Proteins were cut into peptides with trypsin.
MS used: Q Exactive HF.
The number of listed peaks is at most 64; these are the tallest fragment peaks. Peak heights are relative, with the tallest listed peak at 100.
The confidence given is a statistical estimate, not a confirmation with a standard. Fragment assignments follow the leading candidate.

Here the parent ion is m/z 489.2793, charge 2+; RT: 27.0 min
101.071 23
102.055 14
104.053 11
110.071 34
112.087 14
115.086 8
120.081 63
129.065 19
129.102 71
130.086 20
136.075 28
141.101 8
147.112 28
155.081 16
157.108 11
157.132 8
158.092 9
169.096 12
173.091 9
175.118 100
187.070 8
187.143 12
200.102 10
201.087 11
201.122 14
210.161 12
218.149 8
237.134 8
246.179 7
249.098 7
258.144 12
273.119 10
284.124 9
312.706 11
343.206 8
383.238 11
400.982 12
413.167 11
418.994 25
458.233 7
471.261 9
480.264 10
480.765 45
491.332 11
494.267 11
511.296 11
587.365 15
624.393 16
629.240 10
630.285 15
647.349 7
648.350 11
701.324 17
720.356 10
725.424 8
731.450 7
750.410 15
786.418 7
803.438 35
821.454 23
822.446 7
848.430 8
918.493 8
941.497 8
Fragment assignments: 175.12 y1 +R, 750.41 y6, 821.45 y7 +A, 587.37 b5, 803.44 b7 +TD, 157.11 y1-H2O, 158.09 y1-NH3, 273.12 y2-NH3, 786.42 b7-NH3, 480.77 prec-NH3++, 112.09 imm R-NH3, 120.08 imm F
Possible peptides:
1. RAFIVTDR | 0.99
Modified residues: none; Chemical formula: C43H72N14O12; Monoisotopic mass: 976.5454 Da; Precursor mass error: -1.4 ppm; Matched intensity: 33%; Bond coverage: 4 of 7; Observed mass: 976.544 Da; Order not fixed by the main ion series: F3-V5, T6-D7
Apparently also in the isolation window: IPGEETDTIQHVK, 3+, precursor 489.59. Ions: 147.11 y1, 246.18 y2, 383.24 y3, 511.30 y4, 725.42 y6, 941.50 y8